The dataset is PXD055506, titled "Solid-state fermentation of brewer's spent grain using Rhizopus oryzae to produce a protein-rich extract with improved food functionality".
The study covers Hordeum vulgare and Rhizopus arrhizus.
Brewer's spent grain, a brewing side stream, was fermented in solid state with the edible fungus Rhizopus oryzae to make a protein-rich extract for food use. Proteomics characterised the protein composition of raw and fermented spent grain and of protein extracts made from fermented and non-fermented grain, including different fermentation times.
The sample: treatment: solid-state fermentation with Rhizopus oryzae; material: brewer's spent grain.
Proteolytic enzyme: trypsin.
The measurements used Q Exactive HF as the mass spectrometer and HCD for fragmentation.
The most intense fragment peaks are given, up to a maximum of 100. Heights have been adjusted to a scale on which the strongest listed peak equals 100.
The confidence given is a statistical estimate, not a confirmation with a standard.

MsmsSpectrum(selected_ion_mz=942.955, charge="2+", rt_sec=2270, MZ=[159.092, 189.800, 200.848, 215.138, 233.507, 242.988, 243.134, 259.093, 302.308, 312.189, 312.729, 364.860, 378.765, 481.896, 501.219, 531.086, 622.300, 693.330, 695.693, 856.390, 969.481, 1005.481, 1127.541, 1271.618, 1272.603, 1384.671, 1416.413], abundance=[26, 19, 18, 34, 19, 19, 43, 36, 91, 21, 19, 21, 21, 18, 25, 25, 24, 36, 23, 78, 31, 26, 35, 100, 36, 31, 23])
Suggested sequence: IEEELGSSAIYAGENFR
Assignment confidence: confident
Formula: C82H125N21O30
Matched intensity: 53%
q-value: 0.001
Ions assigned: 215.138 is a2, 243.134 is b2, 259.093 is int. EE, 501.219 is b4, 622.300 is y5, 693.330 is y6, 856.390 is y7, 969.481 is y8, 1127.541 is y10, 1271.618 is y12, 1384.671 is y13